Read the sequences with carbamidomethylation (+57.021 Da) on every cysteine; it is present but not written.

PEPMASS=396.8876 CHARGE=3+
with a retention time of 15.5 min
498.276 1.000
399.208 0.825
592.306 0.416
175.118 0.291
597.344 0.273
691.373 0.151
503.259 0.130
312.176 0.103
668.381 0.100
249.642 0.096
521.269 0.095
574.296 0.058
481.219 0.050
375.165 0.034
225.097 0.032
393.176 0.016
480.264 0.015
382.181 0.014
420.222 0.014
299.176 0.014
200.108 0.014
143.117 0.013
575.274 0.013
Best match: KAGYTAVVSHR [0.99]
Modifications: none | Chemical formula: C52H85N17O15 | Mass error: -0.1 ppm | Share of listed intensity explained: 97% | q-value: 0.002 | Neutral mass: 1187.641 Da
Labelled peaks:
ion	m/z
y4	498.276
y3	399.208
b6	592.306
y1	175.118
y5	597.344
b7	691.373
b5-H2O	503.259
y2	312.176
y6	668.381
y4++	249.642
b5	521.269
b6-H2O	574.296
SH internal	225.097
AGYT internal	393.176
y4-H2O	480.264
y3-NH3	382.181
b4	420.222
y5++	299.176
y3++	200.108
b6-NH3	575.274

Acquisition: The sample: organism: Homo sapiens; material: dental calculus (archaeological); extract: SP3 protein extraction, trypsin digest. Enzyme: trypsin. Run on Q Exactive.